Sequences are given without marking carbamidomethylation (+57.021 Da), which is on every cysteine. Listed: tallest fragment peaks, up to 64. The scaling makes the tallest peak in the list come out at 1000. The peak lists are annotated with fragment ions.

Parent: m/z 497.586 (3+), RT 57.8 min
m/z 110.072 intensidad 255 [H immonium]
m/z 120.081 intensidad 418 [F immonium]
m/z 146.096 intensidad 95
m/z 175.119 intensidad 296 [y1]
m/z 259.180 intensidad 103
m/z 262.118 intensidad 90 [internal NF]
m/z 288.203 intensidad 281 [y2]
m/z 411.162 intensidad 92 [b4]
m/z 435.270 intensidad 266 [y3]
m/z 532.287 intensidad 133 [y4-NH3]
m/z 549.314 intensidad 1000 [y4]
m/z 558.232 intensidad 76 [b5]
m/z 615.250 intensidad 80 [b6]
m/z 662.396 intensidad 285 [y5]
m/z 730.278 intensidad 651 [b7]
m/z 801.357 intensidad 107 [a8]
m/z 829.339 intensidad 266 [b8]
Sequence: DGTHFGDVLNFLR [0.99]
Intensity explained: 96%
Cleavages seen: 9 of 12
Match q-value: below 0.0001
Observed mass: 1489.736 Da

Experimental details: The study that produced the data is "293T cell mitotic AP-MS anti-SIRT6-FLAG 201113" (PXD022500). Sample source (organism): Homo sapiens. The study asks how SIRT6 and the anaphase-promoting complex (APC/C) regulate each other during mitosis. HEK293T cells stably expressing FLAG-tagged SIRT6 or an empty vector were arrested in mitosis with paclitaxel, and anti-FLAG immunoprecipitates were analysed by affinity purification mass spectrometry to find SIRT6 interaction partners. The digest was prepared with trypsin. Instrument: Q Exactive HF (fragmentation by HCD).